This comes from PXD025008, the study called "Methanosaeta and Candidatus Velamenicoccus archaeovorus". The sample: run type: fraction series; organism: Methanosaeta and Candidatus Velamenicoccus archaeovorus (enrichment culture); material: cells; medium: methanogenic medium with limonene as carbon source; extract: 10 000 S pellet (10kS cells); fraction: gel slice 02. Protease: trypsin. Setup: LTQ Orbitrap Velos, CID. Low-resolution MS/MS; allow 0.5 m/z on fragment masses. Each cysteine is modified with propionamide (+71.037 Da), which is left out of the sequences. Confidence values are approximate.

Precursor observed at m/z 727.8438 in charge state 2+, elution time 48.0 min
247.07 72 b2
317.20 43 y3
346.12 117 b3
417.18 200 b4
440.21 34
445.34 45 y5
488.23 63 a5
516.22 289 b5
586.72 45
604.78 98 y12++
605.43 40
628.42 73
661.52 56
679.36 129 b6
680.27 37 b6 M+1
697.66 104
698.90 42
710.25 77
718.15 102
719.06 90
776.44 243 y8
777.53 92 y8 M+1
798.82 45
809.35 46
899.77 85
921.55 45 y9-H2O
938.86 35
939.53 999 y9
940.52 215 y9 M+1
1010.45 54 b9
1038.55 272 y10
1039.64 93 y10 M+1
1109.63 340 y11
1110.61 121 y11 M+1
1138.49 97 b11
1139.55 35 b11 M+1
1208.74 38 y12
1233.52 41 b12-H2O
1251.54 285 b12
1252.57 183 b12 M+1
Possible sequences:
- DMVAVYDDTGAIGK (prob. 99%)
Formula: C62H99N15O23S
Calculated mass: 1453.6759 Da
Mass error: -2.0 ppm
Bonds covered: 8 of 13
Neutral mass: 1453.673 Da